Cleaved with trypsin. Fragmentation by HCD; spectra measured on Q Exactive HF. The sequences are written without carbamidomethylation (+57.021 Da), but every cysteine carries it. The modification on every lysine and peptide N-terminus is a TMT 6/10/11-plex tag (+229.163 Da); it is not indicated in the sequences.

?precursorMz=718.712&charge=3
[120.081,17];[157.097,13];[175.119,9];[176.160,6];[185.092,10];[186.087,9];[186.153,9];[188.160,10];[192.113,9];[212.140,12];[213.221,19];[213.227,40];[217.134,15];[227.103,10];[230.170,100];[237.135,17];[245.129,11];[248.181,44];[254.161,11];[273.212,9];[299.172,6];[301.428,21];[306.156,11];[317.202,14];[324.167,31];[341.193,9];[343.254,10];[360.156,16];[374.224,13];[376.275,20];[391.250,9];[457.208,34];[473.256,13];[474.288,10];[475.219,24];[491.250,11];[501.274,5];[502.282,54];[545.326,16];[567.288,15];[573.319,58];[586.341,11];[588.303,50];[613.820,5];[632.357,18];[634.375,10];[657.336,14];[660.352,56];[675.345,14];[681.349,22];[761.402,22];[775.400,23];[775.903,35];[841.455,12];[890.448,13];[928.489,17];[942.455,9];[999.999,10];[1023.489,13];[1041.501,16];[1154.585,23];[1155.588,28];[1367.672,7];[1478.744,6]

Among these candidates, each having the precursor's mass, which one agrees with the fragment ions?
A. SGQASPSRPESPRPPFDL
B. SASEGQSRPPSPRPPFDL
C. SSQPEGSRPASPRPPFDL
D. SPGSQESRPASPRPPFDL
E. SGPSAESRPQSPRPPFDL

A, i.e. SGQASPSRPESPRPPFDL. Series b and y, matched ions: 12 for A, 8 for B, 8 for C, 8 for D and 9 for E.

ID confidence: confident, 99%
Labelled peaks: 120.08: imm. F | 230.17: whole tag | 317.20: b1 | 341.19: int PSR | 360.16: int PFD | 374.22: b2 | 457.21: int PPFD | 474.29: a3 | 491.25: y4 | 502.28: b3 | 545.33: a4 | 567.29: int PSRPE | 573.32: b4 | 588.30: y5 | 613.82: b10²⁺ | 632.36: a5 | 657.34: b11²⁺ | 660.35: b5 | 775.40: b13-NH3²⁺ | 775.90: b13-NH3²⁺+i | 841.46: y7 | 928.49: y8 | 1154.59: y10 | 1155.59: y10+i